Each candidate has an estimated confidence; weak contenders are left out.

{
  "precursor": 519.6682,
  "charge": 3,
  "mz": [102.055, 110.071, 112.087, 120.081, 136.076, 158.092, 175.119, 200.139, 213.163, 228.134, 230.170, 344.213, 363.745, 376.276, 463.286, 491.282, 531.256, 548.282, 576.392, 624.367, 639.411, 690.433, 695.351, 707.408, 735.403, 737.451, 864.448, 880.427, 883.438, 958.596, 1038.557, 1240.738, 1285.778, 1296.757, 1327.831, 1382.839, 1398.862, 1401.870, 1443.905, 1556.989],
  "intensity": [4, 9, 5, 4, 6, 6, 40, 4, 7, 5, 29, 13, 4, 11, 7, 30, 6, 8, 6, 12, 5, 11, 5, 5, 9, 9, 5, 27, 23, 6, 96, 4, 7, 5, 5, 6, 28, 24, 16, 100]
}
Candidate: [+229.1629]-TRPGLLNSK[+229.1629]L [weak, 60%]
Observed mass: 1555.983 Da
Marked peaks: 1556.989 (prec+), 230.170 (tag ion), 624.367 (b4-NH3+), 690.433 (y4+), 737.451 (b5-NH3+), 576.392 (y3+), 112.087 (immonium R-NH3)

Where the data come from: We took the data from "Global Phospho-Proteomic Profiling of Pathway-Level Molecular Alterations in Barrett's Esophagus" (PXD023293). Sample source (organism): Homo sapiens. Pilot study mapping proteome and phosphoproteome changes in Barrett's esophagus lesions versus paired adjacent normal squamous tissue and biopsies from non-Barrett's patients. Two cohorts of ten biopsies each (discovery, deeply fractionated; validation, shallow) were TMT-multiplexed, with phosphopeptide enrichment. Sample details: material: esophageal biopsy; multiplexed: Barrett's esophagus, paired adjacent normal and non-Barrett's control biopsies. Enzyme used for proteolysis: trypsin. Measurements were performed with Q Exactive HF-X as the instrument. Multiply charged fragments may be listed at their singly charged m/z, since the data were charge-deconvoluted.